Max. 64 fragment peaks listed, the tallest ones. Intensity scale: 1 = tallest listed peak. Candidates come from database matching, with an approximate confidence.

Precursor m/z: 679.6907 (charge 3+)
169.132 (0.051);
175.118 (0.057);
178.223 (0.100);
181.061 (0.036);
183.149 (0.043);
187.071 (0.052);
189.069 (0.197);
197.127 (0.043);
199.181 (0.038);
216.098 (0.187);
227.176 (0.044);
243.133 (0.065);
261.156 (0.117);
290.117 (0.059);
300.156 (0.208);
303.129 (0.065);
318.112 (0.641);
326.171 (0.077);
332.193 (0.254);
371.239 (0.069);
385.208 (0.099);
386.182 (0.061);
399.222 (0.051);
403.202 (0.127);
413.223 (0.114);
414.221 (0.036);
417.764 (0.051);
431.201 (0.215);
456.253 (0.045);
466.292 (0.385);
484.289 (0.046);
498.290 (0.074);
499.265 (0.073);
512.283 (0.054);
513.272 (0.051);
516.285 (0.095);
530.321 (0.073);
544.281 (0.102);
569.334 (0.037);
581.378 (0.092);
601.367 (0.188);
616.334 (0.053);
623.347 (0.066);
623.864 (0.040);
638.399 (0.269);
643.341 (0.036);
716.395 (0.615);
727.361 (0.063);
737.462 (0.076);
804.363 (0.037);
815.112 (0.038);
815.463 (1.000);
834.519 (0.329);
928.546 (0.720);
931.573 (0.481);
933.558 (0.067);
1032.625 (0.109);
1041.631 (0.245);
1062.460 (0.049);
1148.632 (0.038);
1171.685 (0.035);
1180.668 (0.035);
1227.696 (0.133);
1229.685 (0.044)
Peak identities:
| m/z | ion |
|---|---|
| 175.118 | y1 +R |
| 371.239 | y3 +PV |
| 581.378 | y5 +PL |
| 638.399 | y6 +G |
| 737.462 | y7 +V |
| 834.519 | y8 +P |
| 417.764 | y8++ |
| 931.573 | y9 +P |
| 466.292 | y9++ |
| 1032.625 | y10 +T |
| 216.098 | b2 +SQ |
| 303.129 | b3 +S |
| 513.272 | b5 +PI |
| 727.361 | b7 +DV |
| 326.171 | int. PID |
Candidates, best first:
* SQSPIDVMM[Oxidation]TPPVGPLPVR | low
* SQSPIDVM[Oxidation]MTPPVGPLPVR | low
Too few site-determining ions to place the modification firmly.
Observed mass: 2036.050 Da

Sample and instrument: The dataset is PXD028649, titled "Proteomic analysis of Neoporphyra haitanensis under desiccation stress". The material is from Pyropia haitanensis. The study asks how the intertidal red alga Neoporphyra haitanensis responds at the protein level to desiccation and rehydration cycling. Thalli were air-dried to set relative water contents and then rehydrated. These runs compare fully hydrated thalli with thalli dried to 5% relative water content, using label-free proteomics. Conditions of this sample: material: thalli; treatment: hydrated (control). Proteins were digested with trypsin. The instrument in this experiment was Orbitrap Fusion Lumos; ions were fragmented by HCD.